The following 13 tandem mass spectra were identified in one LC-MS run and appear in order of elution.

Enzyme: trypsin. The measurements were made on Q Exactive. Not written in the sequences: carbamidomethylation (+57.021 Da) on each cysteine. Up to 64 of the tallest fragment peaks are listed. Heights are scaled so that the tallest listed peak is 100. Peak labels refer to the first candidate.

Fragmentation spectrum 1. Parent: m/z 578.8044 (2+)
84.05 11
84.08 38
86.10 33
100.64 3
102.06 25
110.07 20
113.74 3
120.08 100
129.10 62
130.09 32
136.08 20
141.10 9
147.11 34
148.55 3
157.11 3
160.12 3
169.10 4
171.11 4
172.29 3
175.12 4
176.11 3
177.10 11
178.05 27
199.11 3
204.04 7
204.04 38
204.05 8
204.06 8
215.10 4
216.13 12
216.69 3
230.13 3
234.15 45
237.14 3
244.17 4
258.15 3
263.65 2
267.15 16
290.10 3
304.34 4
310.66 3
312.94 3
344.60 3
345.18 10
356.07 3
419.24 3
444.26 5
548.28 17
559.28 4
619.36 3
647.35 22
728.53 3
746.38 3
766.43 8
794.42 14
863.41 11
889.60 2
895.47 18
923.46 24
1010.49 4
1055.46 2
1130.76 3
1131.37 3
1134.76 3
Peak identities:
mz,ion
120.08,F immonium
129.10,y1-H2O
234.15,y2
84.08,K-NH3 immonium
147.11,y1
130.09,y1-NH3
102.06,E immonium
923.46,b7
647.35,b5
136.08,Y immonium
895.47,a7
548.28,b4
794.42,b6
216.13,y2-H2O
84.05,E-H2O immonium
345.18,y3-H2O
766.43,a6
1010.49,b8
419.24,b3
619.36,a5
Candidate: RYVEVFESK (99%)
Elemental formula: C53H81N13O16
Error: +1.6 ppm
Cleavages seen: 6 of 8

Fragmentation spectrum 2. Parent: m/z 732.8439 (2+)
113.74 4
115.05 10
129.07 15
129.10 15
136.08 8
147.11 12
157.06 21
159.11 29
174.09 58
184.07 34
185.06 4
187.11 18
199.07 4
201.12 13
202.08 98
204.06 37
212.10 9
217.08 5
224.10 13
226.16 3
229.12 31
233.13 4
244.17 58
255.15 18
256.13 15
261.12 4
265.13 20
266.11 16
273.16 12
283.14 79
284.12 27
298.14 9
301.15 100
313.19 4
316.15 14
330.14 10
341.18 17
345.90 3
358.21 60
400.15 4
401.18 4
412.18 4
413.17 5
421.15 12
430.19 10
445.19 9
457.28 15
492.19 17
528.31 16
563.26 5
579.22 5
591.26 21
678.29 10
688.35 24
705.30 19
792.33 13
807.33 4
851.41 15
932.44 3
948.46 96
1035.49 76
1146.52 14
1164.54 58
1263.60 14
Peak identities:
mz,ion
301.15,b3
202.08,b2
948.46,y8
283.14,b3-H2O
1035.49,y9
358.21,y3
174.09,a2
1164.54,y10
244.17,y2
184.07,b2-H2O
229.12,int(VE)
159.11,int(SV-CO)
284.12,b3-NH3
688.35,y6
591.26,int(PYCAV)
705.30,int(PYCAVN)
187.11,int(SV)
492.19,int(PYCA)
341.18,y3-NH3
528.31,y5
129.10,y1-H2O
457.28,y4
851.41,y7
1146.52,y10-H2O
1263.60,y11
316.15,int(SVE)
201.12,int(VE-CO)
147.11,y1
421.15,int(PYC)
273.16,a3
430.19,b4
445.19,int(CAVN)
298.14,int(SVE-H2O)
212.10,int(NP)
136.08,Y immonium
217.08,int(ES)
413.17,b4-NH3
233.13,int(PY-CO)
199.07,int(ES-H2O)
412.18,b4-H2O
185.06,b2-NH3
261.12,int(PY)
226.16,y2-H2O
Candidate: NSVESPYCAVNPK (99%)
Elemental formula: C62H97N17O22S
Error: +1.2 ppm
Cleavages seen: 11 of 12

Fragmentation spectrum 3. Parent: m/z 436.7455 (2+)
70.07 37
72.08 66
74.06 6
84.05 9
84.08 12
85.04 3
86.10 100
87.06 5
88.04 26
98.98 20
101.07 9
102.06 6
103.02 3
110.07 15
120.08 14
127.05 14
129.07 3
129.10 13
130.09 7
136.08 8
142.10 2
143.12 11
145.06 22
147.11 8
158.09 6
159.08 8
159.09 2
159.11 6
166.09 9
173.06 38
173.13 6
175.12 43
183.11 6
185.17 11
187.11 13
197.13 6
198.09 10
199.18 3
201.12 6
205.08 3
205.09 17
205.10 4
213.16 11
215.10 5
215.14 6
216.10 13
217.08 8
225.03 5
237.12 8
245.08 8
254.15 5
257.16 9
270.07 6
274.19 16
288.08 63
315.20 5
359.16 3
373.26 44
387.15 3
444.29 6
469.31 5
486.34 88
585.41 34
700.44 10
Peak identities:
mz,ion
86.10,L/I immonium
486.34,y4
72.08,V immonium
288.08,b3
373.26,y3
175.12,y1
173.06,b2
585.41,y5
88.04,a1
145.06,a2
274.19,y2
187.11,int(DV-CO)
213.16,int(VL)
185.17,int(VL-CO)
700.44,y6
257.16,y2-NH3
270.07,b3-H2O
158.09,y1-NH3
469.31,y4-NH3
215.10,int(DV)
387.15,b4
359.16,a4
Candidate: DGDVLVVR (99%)
Elemental formula: C37H65N11O13
Error: +0.1 ppm
Cleavages seen: 6 of 7

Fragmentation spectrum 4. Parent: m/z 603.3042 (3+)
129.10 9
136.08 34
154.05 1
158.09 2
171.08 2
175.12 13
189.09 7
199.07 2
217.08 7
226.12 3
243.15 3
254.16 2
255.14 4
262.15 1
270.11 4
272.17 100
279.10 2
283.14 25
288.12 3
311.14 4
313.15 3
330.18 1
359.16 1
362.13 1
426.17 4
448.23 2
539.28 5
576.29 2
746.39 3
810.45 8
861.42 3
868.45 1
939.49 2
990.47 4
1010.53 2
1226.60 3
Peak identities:
mz,ion
272.17,y2
136.08,Y immonium
283.14,a2
175.12,y1
810.45,y7
217.08,int(DT)
189.09,int(DT-CO)
539.28,int(PLNVD)
270.11,int(DTA-H2O)
311.14,b2
255.14,y2-NH3
426.17,b3
288.12,int(DTA)
243.15,int(NK)
279.10,int(YD)
254.16,y2-H2O
199.07,int(DT-H2O)
158.09,y1-NH3
359.16,int(DTAA)
330.18,int(SNK)
Candidate: FYDTAASNKPLNVDPR (90%)
Elemental formula: C80H122N22O26
Error: +0.4 ppm
Cleavages seen: 5 of 15

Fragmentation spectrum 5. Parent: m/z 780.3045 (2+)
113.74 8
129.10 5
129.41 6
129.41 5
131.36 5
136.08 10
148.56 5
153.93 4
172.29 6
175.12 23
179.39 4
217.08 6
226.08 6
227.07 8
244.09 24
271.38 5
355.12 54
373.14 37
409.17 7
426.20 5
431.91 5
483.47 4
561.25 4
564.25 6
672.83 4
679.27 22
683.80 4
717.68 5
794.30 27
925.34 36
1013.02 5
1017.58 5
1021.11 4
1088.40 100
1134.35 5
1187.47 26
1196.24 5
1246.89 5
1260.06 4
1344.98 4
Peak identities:
mz,ion
1088.40,y8
355.12,b3-H2O
373.14,b3
925.34,y7
794.30,y6
1187.47,y9
244.09,int(DQ)
175.12,y1
679.27,y5
136.08,Y immonium
227.07,b2-H2O
564.25,y4
217.08,a2
Candidate: EDQVYMDDEMER (99%)
Elemental formula: C62H94N16O27S2
Error: +1.8 ppm
Cleavages seen: 7 of 11

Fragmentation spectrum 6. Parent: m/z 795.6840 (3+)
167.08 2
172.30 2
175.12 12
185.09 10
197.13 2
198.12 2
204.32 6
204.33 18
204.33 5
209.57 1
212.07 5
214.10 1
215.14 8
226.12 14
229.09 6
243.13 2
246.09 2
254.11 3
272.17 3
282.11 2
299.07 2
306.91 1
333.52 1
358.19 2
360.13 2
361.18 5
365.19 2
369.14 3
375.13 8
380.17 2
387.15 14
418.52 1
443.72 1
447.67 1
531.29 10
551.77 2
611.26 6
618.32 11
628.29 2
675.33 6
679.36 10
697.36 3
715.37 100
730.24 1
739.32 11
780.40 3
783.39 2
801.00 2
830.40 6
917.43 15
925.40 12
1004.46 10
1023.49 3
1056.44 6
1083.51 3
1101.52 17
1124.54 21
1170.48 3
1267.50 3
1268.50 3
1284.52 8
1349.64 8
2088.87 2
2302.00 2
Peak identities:
mz,ion
715.37,y7
1101.52,y11
917.43,y9
387.15,int(PSSD)
925.40,b7
175.12,y1
739.32,b6
618.32,y6
185.09,int(PS)
1004.46,y10
531.29,y5
375.13,b3
1284.52,b10
830.40,y8
1056.44,b8
229.09,int(NN)
611.26,b5
361.18,y3
1083.51,y11-H2O
1170.48,b9
1268.50,b10-NH3 iso1
1267.50,b10-NH3
697.36,y7-H2O
365.19,int(QVH)
358.19,y7++
360.13,int(MNN)
246.09,int(MN)
167.08,int(PS-H2O)
Candidate: MDQVHQWMNNPSSDPSGLGER (99%)
Elemental formula: C98H149N31O35S2
Error: +1.2 ppm
Cleavages seen: 15 of 20

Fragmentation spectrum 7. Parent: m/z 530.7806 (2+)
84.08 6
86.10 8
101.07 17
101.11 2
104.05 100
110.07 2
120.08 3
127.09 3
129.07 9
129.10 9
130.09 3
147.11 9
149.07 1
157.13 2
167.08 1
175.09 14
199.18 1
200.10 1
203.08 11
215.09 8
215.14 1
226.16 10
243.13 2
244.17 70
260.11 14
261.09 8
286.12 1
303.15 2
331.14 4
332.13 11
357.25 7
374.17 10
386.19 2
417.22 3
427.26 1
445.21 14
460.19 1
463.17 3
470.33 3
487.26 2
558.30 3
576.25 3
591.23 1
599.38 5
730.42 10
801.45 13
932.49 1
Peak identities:
mz,ion
104.05,M immonium
244.17,y2
101.07,a2
260.11,b3
175.09,int(AM-CO)
445.21,int(AMEI)
801.45,y7
203.08,int(AM)
332.13,int(AME)
226.16,y2-H2O
730.42,y6
374.17,int(MEI)
129.07,b2
129.10,y1-H2O
147.11,y1
261.09,int(ME)
86.10,L/I immonium
357.25,y3
84.08,K-NH3 immonium
599.38,y5
331.14,b4
470.33,y4
463.17,int(MAME)
130.09,y1-NH3
101.11,K immonium
243.13,int(EI)
303.15,a4
487.26,int(MEII)
932.49,y8
215.14,int(EI-CO)
591.23,b6
Candidate: GAMAMEIIPK (99%)
Elemental formula: C46H81N11O13S2
Error: +0.9 ppm
Cleavages seen: 8 of 9

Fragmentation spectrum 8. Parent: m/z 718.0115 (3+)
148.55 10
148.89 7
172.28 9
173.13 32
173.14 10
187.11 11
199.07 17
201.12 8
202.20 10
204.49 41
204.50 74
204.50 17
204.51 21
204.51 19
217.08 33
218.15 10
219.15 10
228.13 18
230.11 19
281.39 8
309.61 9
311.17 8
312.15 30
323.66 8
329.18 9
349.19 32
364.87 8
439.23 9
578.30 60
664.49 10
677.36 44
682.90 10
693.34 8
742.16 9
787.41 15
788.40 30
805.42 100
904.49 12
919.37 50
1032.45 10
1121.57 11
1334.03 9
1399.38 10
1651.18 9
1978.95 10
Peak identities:
mz,ion
805.42,y7
578.30,y5
919.37,b9
677.36,y6
217.08,int(DT)
349.19,y3
788.40,y7-NH3
230.11,int(TQ)
228.13,int(VQ)
199.07,int(DT-H2O)
787.41,y7-H2O
904.49,y8
1032.45,b10
218.15,y2
329.18,int(TVQ)
201.12,y2-NH3
311.17,int(TVQ-H2O)
Candidate: GTCSHTFGALDTVQVTQMAK (90%)
Elemental formula: C90H146N26O31S2
Error: +1.8 ppm
Cleavages seen: 8 of 19

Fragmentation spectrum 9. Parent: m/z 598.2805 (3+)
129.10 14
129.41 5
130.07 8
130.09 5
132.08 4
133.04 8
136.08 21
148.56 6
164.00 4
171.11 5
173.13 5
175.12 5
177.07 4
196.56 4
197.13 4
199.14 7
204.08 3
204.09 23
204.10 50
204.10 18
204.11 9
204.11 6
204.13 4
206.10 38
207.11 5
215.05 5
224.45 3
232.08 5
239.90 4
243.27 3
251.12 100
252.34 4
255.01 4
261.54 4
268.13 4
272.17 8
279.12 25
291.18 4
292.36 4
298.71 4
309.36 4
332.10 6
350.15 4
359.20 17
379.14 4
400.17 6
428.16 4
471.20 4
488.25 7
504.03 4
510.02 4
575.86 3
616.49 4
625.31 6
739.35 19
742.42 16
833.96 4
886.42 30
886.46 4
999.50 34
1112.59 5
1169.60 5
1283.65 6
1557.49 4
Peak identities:
mz,ion
251.12,a2
999.50,y8
886.42,y7
279.12,b2
739.35,y6
359.20,y3
133.04,C(cam) immonium
272.17,y2
488.25,y4
625.31,y5
1283.65,y11
332.10,int(CNG)
175.12,y1
1169.60,y10
1112.59,y9
171.11,int(GI)
232.08,int(AC)
379.14,int(FAC)
350.15,b3
204.08,int(AC-CO)
Candidate: MFACNGILFNHESPR (99%)
Elemental formula: C78H117N23O22S2
Error: +0.7 ppm
Cleavages seen: 13 of 14

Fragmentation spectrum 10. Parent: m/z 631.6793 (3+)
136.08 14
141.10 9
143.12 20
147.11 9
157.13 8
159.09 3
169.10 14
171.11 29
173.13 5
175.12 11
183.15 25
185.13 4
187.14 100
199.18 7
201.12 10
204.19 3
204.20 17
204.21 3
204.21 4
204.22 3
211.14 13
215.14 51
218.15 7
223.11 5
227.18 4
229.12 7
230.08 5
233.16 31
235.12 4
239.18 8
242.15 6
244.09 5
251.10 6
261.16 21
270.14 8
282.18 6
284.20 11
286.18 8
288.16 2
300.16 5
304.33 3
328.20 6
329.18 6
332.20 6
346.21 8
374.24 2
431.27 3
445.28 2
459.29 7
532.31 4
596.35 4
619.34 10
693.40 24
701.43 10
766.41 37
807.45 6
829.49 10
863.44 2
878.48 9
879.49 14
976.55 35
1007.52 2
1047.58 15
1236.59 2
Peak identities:
mz,ion
171.11,b2
693.40,y6
143.12,a2
284.20,b3
201.12,y2-NH3
878.48,y8
147.11,y1
346.21,y3
218.15,y2
459.29,y4
807.45,y7
332.20,int(AIF)
328.20,y3-H2O
329.18,y3-NH3
596.35,y5
431.27,b4
1236.59,y11
374.24,int(IFL)
445.28,int(AIFL)
1007.52,y9
Candidate: VAIFLLDNEANPHIQAK (99%)
Elemental formula: C86H137N23O25
Error: +0.2 ppm
Cleavages seen: 13 of 16

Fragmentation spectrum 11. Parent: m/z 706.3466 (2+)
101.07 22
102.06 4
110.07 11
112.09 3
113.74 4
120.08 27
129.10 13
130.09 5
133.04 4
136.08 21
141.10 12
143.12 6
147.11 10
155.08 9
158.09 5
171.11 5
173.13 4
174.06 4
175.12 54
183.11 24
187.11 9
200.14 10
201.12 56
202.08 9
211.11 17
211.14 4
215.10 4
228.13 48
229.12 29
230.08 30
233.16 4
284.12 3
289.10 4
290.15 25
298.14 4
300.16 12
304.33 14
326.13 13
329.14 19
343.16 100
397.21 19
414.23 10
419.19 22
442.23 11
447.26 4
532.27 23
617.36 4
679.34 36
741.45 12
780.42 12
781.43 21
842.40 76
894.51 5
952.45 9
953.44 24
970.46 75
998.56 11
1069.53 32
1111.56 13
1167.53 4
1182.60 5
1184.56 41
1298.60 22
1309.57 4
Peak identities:
mz,ion
343.16,b3
842.40,y6
970.46,y7
175.12,y1
228.13,b2
1184.56,y9
679.34,y5
1069.53,y8
230.08,int(ND)
120.08,F immonium
290.15,y2
953.44,y7-NH3
532.27,y4
101.07,Q immonium
1298.60,y10
419.19,y3
136.08,Y immonium
329.14,int(NDV)
211.11,b2-NH3
326.13,b3-NH3
442.23,b4
414.23,a4
200.14,a2
187.11,int(DV-CO)
202.08,int(ND-CO)
952.45,y7-H2O
158.09,y1-NH3
102.06,E immonium
1167.53,y9-NH3
215.10,int(DV)
112.09,R-NH3 immonium
Candidate: INDVQYFLEDR (99%)
Elemental formula: C63H94N16O21
Error: +0.5 ppm
Cleavages seen: 10 of 10
Probable co-eluting peptide: DLAGCIYGLSNVK, charge 2, m/z 705.36; its peaks: y1 147.11, b2 229.12, b3 300.16, y4 447.26, y6 617.36, y7 780.42

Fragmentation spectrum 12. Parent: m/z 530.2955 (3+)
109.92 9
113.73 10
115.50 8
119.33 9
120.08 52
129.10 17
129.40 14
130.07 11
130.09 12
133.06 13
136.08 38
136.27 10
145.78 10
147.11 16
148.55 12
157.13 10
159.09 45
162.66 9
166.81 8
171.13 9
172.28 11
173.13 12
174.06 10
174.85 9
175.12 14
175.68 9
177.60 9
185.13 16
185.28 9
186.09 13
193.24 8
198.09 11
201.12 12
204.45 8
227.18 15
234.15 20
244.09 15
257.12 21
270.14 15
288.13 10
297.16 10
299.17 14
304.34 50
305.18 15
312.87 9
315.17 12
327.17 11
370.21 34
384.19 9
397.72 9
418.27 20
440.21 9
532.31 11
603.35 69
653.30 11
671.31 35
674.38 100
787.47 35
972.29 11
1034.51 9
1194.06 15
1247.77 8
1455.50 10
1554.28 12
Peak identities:
mz,ion
674.38,y7
603.35,y6
159.09,W immonium
787.47,y8
671.31,b6-H2O
370.21,int(IAAN)
257.12,int(AAN)
234.15,y2
418.27,y4
129.10,y1-H2O
147.11,y1
305.18,y3
299.17,int(ANL)
201.12,y4-NH3++
130.09,y1-NH3
315.17,b3
198.09,b2-H2O
532.31,y5
297.16,b3-H2O
Candidate: QSVWTSLIAANLASK (99%)
Elemental formula: C71H117N19O22
Error: +1.6 ppm
Cleavages seen: 9 of 14

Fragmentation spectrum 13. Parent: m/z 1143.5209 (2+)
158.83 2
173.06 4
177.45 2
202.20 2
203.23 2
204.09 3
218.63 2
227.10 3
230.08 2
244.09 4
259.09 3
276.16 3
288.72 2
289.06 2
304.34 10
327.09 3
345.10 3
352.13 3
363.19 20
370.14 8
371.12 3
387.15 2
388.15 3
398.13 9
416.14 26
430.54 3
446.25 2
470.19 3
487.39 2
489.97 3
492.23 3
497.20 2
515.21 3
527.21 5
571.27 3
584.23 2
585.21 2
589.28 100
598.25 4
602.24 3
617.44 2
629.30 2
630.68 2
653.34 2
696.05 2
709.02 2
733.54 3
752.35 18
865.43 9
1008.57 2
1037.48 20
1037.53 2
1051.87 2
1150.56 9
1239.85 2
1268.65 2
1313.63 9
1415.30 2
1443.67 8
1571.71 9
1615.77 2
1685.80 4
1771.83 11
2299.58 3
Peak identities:
mz,ion
589.28,y5
416.14,b5
1037.48,y9
363.19,y3
752.35,y6
1771.83,y15
1150.56,y10
1571.71,y13
865.43,y7
1313.63,y11
398.13,b5-H2O
244.09,int(DGA)
173.06,b2
276.16,y2
327.09,b4-H2O
388.15,a5
227.10,int(PE)
492.23,y4
571.27,y5-H2O
259.09,int(EE)
515.21,b6
345.10,b4
602.24,b7
497.20,b6-H2O
230.08,int(GDG)
584.23,b7-H2O
Candidate: DGDGAVSLEEYLGDLYPESEK (99%)
Elemental formula: C99H148N22O40
Error: +2.2 ppm
Cleavages seen: 15 of 20